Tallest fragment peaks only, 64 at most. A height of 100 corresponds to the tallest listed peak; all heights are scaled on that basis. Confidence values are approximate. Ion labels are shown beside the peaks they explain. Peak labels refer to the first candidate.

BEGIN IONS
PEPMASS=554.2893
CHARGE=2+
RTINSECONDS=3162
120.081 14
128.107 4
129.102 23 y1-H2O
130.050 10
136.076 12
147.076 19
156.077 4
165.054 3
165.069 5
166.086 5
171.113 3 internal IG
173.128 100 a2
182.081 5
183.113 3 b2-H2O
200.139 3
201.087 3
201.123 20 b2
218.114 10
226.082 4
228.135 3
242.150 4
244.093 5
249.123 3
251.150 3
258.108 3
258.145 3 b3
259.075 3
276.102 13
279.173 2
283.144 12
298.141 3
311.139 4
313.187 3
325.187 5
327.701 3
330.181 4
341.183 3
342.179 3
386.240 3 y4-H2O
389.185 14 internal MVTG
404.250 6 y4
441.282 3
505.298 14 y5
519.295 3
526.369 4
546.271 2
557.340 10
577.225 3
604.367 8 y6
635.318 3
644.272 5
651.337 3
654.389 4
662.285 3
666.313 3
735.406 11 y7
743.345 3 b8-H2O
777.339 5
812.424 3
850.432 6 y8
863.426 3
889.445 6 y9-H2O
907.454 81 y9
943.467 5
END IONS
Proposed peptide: SIGDMVTGTVK
ID confidence: very strong
Precursor error: -0.1 ppm
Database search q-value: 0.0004
Protein: Protein RRP5 homolog (PDCD11, Q14690)
Protein positions: 1034-1044
Organism: Homo sapiens
Measured neutral mass: 1106.564 Da
Peptide ends: one end was not made by the enzyme

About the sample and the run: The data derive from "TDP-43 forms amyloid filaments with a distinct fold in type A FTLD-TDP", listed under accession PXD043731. The material is from Homo sapiens. The protein sample was treated with chymotrypsin for digestion. Instrument used: Orbitrap Eclipse. Fragmentation used: HCD.